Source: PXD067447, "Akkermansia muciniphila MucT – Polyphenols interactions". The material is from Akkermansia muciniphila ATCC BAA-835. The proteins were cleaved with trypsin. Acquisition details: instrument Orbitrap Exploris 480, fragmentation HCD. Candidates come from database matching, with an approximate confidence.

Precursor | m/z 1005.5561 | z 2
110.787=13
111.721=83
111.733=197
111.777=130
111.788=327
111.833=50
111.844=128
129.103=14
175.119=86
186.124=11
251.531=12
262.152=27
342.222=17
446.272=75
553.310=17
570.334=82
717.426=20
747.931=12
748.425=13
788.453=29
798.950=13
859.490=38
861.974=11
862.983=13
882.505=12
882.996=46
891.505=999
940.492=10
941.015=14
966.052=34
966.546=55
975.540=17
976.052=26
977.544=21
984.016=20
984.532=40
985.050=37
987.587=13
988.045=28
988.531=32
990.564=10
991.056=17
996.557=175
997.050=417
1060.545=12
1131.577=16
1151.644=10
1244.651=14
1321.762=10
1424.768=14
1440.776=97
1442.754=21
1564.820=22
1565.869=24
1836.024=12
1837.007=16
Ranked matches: {"LDGKRPVLASNAVGGESALR": "99%"}
Modifications: none
Bond coverage: 12 of 19
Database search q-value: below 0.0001
Organism: Akkermansia muciniphila
Neutral mass: 2009.098 Da
Fragment assignments:
175.119: y1 +R
446.272: y4 +SAL
1060.545: y11
1131.577: y12 +A
1244.651: y13 +L
1440.776: y15 +PV
798.950: y16++ +R
862.983: y17++ +K
891.505: y18++ +G
570.334: b5
1151.644: b11
1321.762: b13 +AV
1564.820: b16 +GGE
861.974: b18++ +SA
1836.024: b19 +L
882.505: y18-H2O++
882.996: y18-NH3++
940.492: y19-NH3++
553.310: b5-NH3
996.557: precursor-H2O++
997.050: precursor-NH3++
186.124: GK internal
342.222: GKR internal